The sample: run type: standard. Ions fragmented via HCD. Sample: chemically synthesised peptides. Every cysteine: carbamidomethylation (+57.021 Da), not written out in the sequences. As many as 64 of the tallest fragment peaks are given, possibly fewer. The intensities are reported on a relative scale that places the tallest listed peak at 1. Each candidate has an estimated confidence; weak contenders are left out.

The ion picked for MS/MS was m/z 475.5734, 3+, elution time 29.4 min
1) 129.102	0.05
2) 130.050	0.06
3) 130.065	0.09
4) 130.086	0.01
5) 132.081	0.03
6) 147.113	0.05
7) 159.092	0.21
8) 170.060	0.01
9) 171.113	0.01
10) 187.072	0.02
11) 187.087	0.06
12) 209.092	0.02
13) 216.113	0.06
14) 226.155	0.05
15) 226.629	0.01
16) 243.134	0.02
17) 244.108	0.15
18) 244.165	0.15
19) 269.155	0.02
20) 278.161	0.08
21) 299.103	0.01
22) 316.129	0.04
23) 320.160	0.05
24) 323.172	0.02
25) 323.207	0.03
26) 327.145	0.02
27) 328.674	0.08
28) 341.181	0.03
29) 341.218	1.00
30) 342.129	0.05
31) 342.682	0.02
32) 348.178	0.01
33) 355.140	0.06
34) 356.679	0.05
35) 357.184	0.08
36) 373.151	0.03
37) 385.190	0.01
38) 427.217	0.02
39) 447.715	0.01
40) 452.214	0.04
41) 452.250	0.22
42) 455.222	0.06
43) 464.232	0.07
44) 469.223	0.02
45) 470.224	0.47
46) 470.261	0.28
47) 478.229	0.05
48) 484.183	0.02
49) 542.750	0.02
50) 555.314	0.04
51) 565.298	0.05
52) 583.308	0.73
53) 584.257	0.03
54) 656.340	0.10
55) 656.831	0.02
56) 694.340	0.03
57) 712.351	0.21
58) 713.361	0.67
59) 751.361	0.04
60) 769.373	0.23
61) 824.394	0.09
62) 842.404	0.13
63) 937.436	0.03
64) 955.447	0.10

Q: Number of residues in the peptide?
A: Peptide length = 12 residues.

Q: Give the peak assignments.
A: 147.11 [y1] | 244.17 [y2] | 341.22 [y3] | 171.11 [y3²⁺] | 470.26 [y4] | 656.34 [y5] | 328.67 [y5²⁺] | 713.36 [y6] | 357.18 [y6²⁺] | 842.40 [y7] | 226.16 [b2] | 341.18 [b3] | 470.22 [b4] | 583.31 [b5] | 712.35 [b6] | 356.68 [b6²⁺] | 769.37 [b7] | 385.19 [b7²⁺] | 955.45 [b8] | 478.23 [b8²⁺] | 542.75 [b9²⁺] | 129.10 [y1-H2O] | 130.09 [y1-NH3] | 323.21 [y3-H2O] | 452.25 [y4-H2O] | 226.63 [y4-H2O²⁺] | 320.16 [y5-NH3²⁺] | 348.18 [y6-H2O²⁺] | 824.39 [y7-H2O] | 323.17 [b3-H2O] | 452.21 [b4-H2O] | 565.30 [b5-H2O] | 694.34 [b6-H2O] | 751.36 [b7-H2O] | 937.44 [b8-H2O] | 469.22 [b8-H2O²⁺] | 555.31 [a5] | 187.07 [internal-EG] | 216.11 [internal-GW-CO] | 243.13 [internal-EI] | 244.11 [internal-GW] | 316.13 [internal-WE] | 342.13 [internal-PDE] | 355.14 [internal-EGW-H2O] | 373.15 [internal-EGW] | 584.26 [internal-PDEIE] | 159.09 [Imm-W]

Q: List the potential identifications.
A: KPDEIEGWEPPK
Confidence in the match: 99%

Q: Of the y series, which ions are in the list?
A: y1, y2, y3, y4, y5, y6 and y7.

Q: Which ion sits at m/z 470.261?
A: The peak at m/z 470.261 belongs to y4, i.e. the last 4 residues (EPPK), charge 1+.

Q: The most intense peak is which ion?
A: At m/z 341.218 the ion is y3, which denotes the last 3 residues (PPK), charge 1+.

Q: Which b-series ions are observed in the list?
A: b2, b3, b4, b5, b6, b7, b8 and b9.